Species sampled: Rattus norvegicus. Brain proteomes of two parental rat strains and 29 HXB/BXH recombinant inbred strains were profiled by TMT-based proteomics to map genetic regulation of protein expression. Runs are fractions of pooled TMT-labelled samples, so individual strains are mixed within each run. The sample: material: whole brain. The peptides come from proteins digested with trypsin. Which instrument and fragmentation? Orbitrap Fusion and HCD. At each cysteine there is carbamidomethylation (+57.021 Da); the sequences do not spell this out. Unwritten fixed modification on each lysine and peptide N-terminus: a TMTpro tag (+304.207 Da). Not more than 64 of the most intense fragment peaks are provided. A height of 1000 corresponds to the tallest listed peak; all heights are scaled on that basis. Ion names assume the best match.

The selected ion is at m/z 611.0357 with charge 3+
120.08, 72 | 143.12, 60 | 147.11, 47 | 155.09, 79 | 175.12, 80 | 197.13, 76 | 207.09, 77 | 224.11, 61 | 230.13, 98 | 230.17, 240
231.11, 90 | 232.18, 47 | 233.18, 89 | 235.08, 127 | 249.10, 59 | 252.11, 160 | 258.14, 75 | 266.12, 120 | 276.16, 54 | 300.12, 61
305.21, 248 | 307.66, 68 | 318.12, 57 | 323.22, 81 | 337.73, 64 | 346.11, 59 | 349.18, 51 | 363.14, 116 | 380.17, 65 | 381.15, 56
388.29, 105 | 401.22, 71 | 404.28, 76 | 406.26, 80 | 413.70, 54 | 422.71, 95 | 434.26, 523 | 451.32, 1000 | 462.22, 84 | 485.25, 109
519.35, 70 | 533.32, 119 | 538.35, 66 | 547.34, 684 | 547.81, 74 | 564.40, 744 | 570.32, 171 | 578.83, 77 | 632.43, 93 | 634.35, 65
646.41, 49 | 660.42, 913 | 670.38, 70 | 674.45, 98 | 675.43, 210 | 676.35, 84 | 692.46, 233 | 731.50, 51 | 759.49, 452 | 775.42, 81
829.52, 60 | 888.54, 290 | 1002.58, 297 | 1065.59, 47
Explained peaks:
451.32 y1
660.42 b3
564.40 y2
547.34 b2
434.26 b1
759.49 b4
1002.58 b6
888.54 b5
305.21 tag ion
692.46 y3
675.43 y3-NH3
570.32 b7²⁺
252.11 int(NH)
266.12 int(HQ)
363.14 int(ENH-H2O)
674.45 y3-H2O
632.43 a3
406.26 a1
519.35 a2
380.17 int(NHQ)
634.35 b8²⁺
224.11 int(NH-CO)
829.52 y4
381.15 int(ENH)
731.50 a4
Matches:
  ELLVENHQLK, 0.99
Mods: only the fixed ones
Error: -0.4 ppm
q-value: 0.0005